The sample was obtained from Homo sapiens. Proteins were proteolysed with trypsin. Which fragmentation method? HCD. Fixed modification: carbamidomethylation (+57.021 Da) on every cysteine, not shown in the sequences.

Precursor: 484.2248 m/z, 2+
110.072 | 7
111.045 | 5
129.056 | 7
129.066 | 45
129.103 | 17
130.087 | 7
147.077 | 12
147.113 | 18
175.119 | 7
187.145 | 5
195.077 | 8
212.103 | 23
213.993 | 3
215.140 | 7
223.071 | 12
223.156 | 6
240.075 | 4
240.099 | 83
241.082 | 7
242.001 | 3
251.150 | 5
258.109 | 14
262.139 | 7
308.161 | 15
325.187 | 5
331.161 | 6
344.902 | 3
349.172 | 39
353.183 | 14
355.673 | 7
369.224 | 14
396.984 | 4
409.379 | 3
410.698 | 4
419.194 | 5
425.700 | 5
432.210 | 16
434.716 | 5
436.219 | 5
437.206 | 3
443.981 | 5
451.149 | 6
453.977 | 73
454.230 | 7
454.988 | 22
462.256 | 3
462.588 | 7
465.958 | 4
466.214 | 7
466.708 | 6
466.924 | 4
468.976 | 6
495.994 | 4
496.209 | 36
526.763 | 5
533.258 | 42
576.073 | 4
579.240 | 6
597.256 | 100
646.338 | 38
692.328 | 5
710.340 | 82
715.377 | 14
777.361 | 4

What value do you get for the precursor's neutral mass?
First m/z − 1.00728, then × 2: 966.435 Da.

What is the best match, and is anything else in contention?
EQLTM(+15.99)SDK
Reliability: 0.99
Other possibilities: none in contention

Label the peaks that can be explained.
y_5 = 597.26; b_2-H2O = 240.10; y_6 = 710.34; y_5-CH4SO = 533.26; y_3 = 349.17; y_6-CH4SO = 646.34; y_4 = 496.21; y_1 = 147.11; y_1-H2O = 129.10; y_4-CH4SO = 432.21; b_3-H2O = 353.18; b_2 = 258.11; b_4-H2O = 454.23; b_2-NH3 = 241.08; y_6++ = 355.67; y_1-NH3 = 130.09; y_2 = 262.14; internal LT = 215.14; y_3-H2O = 331.16; y_5-H2O = 579.24; internal TM(+15.99)SD = 451.15; y_6-H2O = 692.33; internal LT-CO = 187.15; y_7-H2O++ = 410.70

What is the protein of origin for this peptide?
Interleukin-27 receptor subunit alpha (IL27RA, Q6UWB1), residues 95 to 102.

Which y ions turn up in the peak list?
y1, y2, y3, y4, y5 and y6.